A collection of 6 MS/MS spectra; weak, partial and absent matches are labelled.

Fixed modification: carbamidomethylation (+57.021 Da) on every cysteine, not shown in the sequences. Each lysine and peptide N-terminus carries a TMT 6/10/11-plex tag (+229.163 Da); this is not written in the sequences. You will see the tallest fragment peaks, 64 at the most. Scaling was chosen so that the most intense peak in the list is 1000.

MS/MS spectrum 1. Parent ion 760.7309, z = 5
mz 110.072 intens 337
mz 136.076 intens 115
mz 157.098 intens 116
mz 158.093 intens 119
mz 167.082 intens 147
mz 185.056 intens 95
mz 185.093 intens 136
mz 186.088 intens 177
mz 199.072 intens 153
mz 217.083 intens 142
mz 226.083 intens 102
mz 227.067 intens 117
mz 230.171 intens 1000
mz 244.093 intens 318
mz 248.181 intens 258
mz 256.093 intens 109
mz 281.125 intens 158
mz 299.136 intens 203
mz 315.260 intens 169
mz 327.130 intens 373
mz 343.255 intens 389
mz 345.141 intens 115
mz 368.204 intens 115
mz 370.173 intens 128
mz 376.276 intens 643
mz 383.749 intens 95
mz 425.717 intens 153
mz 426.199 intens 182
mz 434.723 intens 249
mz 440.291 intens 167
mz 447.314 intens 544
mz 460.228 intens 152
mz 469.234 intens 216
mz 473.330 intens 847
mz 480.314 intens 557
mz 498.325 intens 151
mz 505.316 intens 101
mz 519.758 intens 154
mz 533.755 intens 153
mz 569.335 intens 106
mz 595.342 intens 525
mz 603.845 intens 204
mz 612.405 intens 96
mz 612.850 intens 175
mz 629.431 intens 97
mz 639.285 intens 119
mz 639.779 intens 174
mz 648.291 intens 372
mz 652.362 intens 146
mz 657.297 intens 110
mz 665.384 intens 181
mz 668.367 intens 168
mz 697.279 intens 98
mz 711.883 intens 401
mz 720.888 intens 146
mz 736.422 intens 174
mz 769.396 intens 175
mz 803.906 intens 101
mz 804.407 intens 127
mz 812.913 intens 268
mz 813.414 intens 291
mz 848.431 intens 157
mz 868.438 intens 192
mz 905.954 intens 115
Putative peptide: unidentified

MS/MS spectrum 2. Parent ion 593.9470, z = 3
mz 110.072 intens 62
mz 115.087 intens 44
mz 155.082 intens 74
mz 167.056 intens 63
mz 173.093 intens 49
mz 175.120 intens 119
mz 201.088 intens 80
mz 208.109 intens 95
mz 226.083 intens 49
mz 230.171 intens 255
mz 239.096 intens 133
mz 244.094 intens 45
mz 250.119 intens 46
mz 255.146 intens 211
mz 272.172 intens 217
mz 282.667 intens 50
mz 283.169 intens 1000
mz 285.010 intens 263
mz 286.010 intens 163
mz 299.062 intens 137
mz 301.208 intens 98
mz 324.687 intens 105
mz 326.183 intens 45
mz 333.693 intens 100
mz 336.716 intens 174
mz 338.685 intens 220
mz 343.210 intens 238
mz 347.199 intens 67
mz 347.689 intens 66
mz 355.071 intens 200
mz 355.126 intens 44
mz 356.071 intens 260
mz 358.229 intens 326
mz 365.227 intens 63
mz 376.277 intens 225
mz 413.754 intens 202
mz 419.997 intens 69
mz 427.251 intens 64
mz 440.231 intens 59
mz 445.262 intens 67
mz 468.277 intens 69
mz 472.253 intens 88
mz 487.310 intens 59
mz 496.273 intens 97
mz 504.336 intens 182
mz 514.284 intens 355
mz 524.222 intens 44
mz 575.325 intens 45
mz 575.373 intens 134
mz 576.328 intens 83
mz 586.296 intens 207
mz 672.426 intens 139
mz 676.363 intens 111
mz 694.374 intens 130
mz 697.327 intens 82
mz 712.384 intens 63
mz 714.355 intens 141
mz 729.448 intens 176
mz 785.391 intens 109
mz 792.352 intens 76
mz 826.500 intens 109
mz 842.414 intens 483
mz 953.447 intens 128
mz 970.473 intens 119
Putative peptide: AGSS[+79.9663]PTQGAQNEAPR
Confidence: probable, 90%
Close rivals: AGS[+79.9663]SPTQGAQNEAPR (outside chance, 5%)
Too few site-determining ions to place the modification firmly.
Mods: phosphorylation on S4 | Monoisotopic mass: 1778.8151 Da | Matched intensity: 38% | Bonds covered: 12 of 14 | Stretches of unproven order: S4-T6
Peak annotations, assuming the first:
m/z 175.120: y(1)
m/z 230.171: cleaved tag
m/z 255.146: y(2)-NH3
m/z 272.172: y(2)
m/z 301.208: b(1)
m/z 326.183: y(3)-NH3
m/z 343.210: y(3)
m/z 358.229: b(2)
m/z 427.251: b(3)-H2O
m/z 445.262: b(3)
m/z 472.253: y(4)
m/z 514.284: b(4)-H3PO4
m/z 586.296: y(5)
m/z 697.327: y(6)-NH3
m/z 712.384: b(6)-H3PO4
m/z 714.355: y(6)
m/z 785.391: y(7)
m/z 792.352: b(6)-H2O
m/z 842.414: y(8)
m/z 953.447: y(9)-NH3
m/z 970.473: y(9)

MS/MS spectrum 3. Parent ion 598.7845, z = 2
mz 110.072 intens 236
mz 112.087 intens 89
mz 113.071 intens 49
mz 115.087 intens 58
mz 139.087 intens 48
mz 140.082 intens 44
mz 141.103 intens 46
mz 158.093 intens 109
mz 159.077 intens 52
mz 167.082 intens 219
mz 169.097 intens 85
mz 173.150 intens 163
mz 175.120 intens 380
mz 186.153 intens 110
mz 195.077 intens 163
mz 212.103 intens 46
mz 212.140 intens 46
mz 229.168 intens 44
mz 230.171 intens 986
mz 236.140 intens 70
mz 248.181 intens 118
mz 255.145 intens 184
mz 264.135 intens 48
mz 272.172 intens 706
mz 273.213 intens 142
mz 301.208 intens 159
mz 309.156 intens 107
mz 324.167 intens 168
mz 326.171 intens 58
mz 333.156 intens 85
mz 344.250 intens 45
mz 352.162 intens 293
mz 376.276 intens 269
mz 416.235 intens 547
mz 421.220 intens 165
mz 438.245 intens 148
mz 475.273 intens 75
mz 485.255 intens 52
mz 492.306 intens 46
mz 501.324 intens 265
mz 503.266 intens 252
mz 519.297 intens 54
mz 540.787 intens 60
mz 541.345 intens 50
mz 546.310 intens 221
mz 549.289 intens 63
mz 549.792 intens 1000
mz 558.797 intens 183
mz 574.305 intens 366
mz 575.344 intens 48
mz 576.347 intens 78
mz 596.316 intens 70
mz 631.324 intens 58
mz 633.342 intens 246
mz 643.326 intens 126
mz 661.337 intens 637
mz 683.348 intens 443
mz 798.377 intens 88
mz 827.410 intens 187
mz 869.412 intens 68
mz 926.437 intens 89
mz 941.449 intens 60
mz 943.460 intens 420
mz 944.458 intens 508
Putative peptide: ADSASPS[+79.9663]PR
Confidence: probable, 90%
Close rivals: nothing close
Mods: phosphorylation on S7 | Monoisotopic mass: 1195.5437 Da | Matched intensity: 60% | Bonds covered: 7 of 8 | Stretches of unproven order: P6-S7
Peak annotations:
m/z 112.087: imm. R-NH3
m/z 158.093: y(1)-NH3
m/z 159.077: SA internal
m/z 175.120: y(1)
m/z 230.171: cleaved tag
m/z 255.145: y(2)-NH3
m/z 272.172: y(2)
m/z 273.213: a(1)
m/z 301.208: b(1)
m/z 416.235: b(2)
m/z 438.245: y(4)-H3PO4
m/z 475.273: a(3)
m/z 485.255: b(3)-H2O
m/z 503.266: b(3)
m/z 546.310: a(4)
m/z 549.792: parent-H3PO4++
m/z 574.305: b(4)
m/z 596.316: y(6)-H3PO4
m/z 633.342: a(5)
m/z 643.326: b(5)-H2O
m/z 661.337: b(5)
m/z 683.348: y(7)-H3PO4
m/z 798.377: y(8)-H3PO4
m/z 827.410: b(7)-H3PO4

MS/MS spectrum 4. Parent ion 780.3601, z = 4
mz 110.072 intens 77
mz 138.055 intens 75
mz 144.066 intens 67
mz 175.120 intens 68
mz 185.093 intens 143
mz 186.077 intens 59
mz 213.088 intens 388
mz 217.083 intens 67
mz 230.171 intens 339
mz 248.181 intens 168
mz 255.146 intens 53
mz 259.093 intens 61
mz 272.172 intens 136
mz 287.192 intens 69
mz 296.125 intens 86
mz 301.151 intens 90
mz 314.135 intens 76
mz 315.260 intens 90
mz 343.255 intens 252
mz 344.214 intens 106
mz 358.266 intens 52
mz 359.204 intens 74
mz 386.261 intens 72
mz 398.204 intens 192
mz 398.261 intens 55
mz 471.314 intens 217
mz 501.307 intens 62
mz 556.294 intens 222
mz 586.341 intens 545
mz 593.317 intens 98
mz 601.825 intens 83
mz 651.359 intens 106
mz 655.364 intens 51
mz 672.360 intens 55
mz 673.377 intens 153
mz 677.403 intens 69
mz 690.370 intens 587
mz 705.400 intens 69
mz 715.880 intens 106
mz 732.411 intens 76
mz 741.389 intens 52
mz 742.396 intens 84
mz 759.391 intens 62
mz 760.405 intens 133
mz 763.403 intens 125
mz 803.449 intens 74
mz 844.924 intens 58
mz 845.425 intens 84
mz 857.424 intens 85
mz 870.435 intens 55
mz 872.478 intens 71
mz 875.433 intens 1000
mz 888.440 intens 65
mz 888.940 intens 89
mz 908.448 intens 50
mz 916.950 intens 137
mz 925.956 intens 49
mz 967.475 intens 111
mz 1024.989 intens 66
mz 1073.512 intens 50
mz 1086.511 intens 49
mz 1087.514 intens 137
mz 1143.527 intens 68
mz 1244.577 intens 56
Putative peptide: LQDSSDPDTGSEEEVSSRLS[+79.9663]PPHSPR
Confidence: secure, 98%
Close rivals: nothing close
Mods: phosphorylation on S20 | Monoisotopic mass: 3117.4091 Da | Matched intensity: 76% | Bonds covered: 12 of 25 | Stretches of unproven order: P7-D8, T9-S20, P22-H23
Peak annotations:
m/z 110.072: imm. H
m/z 175.120: y(1)
m/z 185.093: SP internal
m/z 213.088: DP internal
m/z 217.083: DT internal
m/z 230.171: cleaved tag
m/z 255.146: y(2)-NH3
m/z 259.093: EE internal
m/z 272.172: y(2)
m/z 296.125: PDT-H2O internal
m/z 314.135: PDT internal
m/z 315.260: a(1)
m/z 343.255: b(1)
m/z 359.204: y(3)
m/z 471.314: b(2)
m/z 586.341: b(3)
m/z 593.317: y(5)
m/z 601.825: y(11)-H3PO4++
m/z 651.359: y(12)-H3PO4++
m/z 655.364: b(4)-H2O
m/z 672.360: y(6)-H2O
m/z 673.377: b(4)
m/z 690.370: y(6)
m/z 715.880: y(13)-H3PO4++
m/z 732.411: a(5)
m/z 742.396: b(5)-H2O
m/z 759.391: y(7)-H3PO4
m/z 760.405: b(5)
m/z 844.924: y(15)-H3PO4++
m/z 845.425: y(15)-H3PO4++ isotope
m/z 857.424: b(6)-H2O
m/z 872.478: y(8)-H3PO4
m/z 875.433: b(6)
m/z 888.440: y(16)-H3PO4++
m/z 888.940: y(16)-H3PO4++ isotope
m/z 916.950: y(17)-H3PO4++
m/z 967.475: y(18)-H3PO4++
m/z 1024.989: y(19)-H3PO4++
m/z 1073.512: y(20)-H3PO4++
m/z 1087.514: b(8)

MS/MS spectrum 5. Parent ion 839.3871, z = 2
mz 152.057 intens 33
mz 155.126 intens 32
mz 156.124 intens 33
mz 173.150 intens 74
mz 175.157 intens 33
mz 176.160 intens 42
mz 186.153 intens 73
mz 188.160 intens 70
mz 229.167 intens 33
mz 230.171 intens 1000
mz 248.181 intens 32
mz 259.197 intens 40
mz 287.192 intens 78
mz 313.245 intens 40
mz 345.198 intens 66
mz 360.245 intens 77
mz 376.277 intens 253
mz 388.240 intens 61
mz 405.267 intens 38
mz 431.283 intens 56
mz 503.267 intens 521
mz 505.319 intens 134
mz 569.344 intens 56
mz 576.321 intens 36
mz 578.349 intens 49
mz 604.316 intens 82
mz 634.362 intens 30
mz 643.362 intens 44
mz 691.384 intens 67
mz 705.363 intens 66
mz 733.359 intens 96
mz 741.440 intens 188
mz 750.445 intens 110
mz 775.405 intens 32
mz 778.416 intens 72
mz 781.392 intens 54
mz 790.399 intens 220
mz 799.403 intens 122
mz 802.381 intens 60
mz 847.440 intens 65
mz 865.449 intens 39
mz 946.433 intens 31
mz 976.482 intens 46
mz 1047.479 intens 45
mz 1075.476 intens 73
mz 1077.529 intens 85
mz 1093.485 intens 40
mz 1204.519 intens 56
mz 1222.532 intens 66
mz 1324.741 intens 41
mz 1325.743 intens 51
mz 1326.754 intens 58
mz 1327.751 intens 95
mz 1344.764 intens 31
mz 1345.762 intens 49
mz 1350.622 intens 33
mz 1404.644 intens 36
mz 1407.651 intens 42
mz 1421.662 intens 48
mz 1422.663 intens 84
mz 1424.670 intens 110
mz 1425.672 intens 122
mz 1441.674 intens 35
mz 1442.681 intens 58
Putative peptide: GTDTES[+79.9663]SGEEK
Confidence: probable, 95%
Close rivals: nothing close
Mods: phosphorylation on S6 | Monoisotopic mass: 1676.7548 Da | Matched intensity: 58% | Bonds covered: 10 of 10 | Stretches of unproven order: none
Peak annotations:
m/z 230.171: cleaved tag
m/z 259.197: a(1)
m/z 287.192: b(1)
m/z 360.245: a(2)
m/z 376.277: y(1)
m/z 388.240: b(2)
m/z 503.267: b(3)
m/z 505.319: y(2)
m/z 576.321: a(4)
m/z 604.316: b(4)
m/z 634.362: y(3)
m/z 691.384: y(4)
m/z 705.363: a(5)
m/z 733.359: b(5)
m/z 778.416: y(5)
m/z 790.399: parent-H3PO4++
m/z 802.381: b(6)-H3PO4
m/z 847.440: y(6)-H3PO4
m/z 946.433: b(8)-H3PO4
m/z 976.482: y(7)-H3PO4
m/z 1075.476: b(9)-H3PO4
m/z 1077.529: y(8)-H3PO4
m/z 1204.519: b(10)-H3PO4

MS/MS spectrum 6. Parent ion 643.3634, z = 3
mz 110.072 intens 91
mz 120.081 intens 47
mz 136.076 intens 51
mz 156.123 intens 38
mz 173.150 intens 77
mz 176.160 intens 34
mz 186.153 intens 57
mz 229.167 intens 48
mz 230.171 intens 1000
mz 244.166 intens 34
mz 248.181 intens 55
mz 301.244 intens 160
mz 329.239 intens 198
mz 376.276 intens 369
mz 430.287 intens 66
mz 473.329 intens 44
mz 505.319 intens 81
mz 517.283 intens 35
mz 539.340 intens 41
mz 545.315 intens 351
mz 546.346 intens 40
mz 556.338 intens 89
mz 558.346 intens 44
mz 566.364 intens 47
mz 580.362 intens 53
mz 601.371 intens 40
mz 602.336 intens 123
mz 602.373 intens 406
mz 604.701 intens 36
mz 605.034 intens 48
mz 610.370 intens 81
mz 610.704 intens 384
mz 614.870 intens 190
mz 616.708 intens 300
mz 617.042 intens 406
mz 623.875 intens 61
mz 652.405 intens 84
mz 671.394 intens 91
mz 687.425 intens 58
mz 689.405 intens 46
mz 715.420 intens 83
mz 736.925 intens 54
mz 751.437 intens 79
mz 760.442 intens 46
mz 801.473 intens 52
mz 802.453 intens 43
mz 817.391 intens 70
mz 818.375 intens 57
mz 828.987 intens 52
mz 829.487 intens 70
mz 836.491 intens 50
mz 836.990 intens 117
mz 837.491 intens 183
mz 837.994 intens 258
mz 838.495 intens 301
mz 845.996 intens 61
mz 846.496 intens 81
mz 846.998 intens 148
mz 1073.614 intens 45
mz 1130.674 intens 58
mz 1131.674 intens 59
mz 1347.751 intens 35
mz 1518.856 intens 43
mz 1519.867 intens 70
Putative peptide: VTDGISKS[+79.9663]PEK
Confidence: probable, 90%
Close rivals: VTDGIS[+79.9663]KSPEK (outside chance, 10%)
Too few site-determining ions to place the modification firmly.
Mods: phosphorylation on S8 | Monoisotopic mass: 1927.0636 Da | Matched intensity: 50% | Bonds covered: 10 of 10 | Stretches of unproven order: none
Peak annotations, assuming the first:
m/z 230.171: cleaved tag
m/z 301.244: a(1)
m/z 329.239: b(1)
m/z 376.276: y(1)
m/z 430.287: b(2)
m/z 505.319: y(2)
m/z 545.315: b(3)
m/z 558.346: y(6)-H3PO4++
m/z 580.362: b(7)++
m/z 602.336: b(4)
m/z 602.373: y(3)
m/z 610.704: parent-H3PO4+++
m/z 614.870: b(8)-H3PO4++
m/z 671.394: y(4)-H3PO4
m/z 687.425: a(5)
m/z 715.420: b(5)
m/z 751.437: y(10)-H3PO4++
m/z 802.453: b(6)

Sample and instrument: Species sampled: Mus musculus.